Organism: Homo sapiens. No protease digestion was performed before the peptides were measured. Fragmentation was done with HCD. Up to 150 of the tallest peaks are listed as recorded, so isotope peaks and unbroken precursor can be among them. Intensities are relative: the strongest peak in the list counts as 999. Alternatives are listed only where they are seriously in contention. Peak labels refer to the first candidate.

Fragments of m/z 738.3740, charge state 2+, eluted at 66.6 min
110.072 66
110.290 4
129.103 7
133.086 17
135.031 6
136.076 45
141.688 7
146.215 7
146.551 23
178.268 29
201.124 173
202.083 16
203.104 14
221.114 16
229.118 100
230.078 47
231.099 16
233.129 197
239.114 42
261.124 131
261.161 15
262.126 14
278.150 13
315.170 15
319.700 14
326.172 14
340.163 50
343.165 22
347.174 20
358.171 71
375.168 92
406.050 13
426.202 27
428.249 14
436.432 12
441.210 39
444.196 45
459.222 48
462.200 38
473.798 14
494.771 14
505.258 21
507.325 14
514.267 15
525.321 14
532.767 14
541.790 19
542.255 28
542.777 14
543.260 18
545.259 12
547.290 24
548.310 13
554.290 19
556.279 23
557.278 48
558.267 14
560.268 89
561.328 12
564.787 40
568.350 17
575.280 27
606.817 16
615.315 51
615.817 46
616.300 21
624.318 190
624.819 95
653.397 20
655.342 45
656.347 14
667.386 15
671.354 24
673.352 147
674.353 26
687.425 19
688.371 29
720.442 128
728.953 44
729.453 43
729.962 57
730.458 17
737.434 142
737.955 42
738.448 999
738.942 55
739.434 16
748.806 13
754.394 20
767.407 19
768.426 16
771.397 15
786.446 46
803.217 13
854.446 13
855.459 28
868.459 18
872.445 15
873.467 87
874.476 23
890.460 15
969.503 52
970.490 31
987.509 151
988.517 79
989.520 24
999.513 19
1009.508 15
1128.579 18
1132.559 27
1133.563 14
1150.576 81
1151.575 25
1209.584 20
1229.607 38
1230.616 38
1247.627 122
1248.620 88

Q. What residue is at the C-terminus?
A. T, that is, threonine.

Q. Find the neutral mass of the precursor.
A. It comes to 1474.733 Da, via (m/z − 1.00728) × 2.

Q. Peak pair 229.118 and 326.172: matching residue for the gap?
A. The gap equals 97.054 and corresponds to proline (P), which has a residue mass of 97.053.

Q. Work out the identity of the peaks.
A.
- y2 +TT, 221.114
- y3 +H, 358.171
- y4 +T, 459.222
- y5 +T, 560.268
- y6 +L, 673.352
- y8 +SI, 873.467
- y9 +N, 987.509
- y10 +Y, 1150.576
- y11 +P, 1247.627
- y11^2+, 624.318
- b2 +VE, 229.118
- b3 +P, 326.172
- y2-18, 203.104
- y3-18, 340.163
- y4-18, 441.210
- y5-18, 542.255
- y6-18, 655.342
- y7-18, 768.426
- y8-18, 855.459
- y9-18, 969.503
- y9-17, 970.490
- y10-18, 1132.559
- y11-18, 1229.607
- y11-18^2+, 615.315
- b9-18, 999.513
- a2, 201.124
- int(NS), 202.083
- int(PY-28), 233.129
- int(TH), 239.114
- int(PY), 261.124
- int(PYN), 375.168
- int(NSIL), 428.249
- int(PYNS), 462.200
- int(PYNSI), 575.280
- int(PYNSIL), 688.371
- imm H, 110.072
- imm Y, 136.076
- int(PY) iso1, 262.126
- y5-18 iso1, 543.260
- y11-18^2+ iso1, 615.817
- y11^2+ iso1, 624.819
- y6-18 iso1, 656.347
- y6 iso1, 674.353
- y8 iso1, 874.476
- y9 iso1, 988.517
- y9 iso2, 989.520
- y10-18 iso1, 1133.563
- y10 iso1, 1151.575
- y11-18 iso1, 1230.616
- y11 iso1, 1248.620

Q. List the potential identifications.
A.
  VEPYNSILTTHTT, confident, 99%

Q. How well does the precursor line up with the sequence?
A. The m/z calculates to 738.3725, so the error is +2.1 ppm.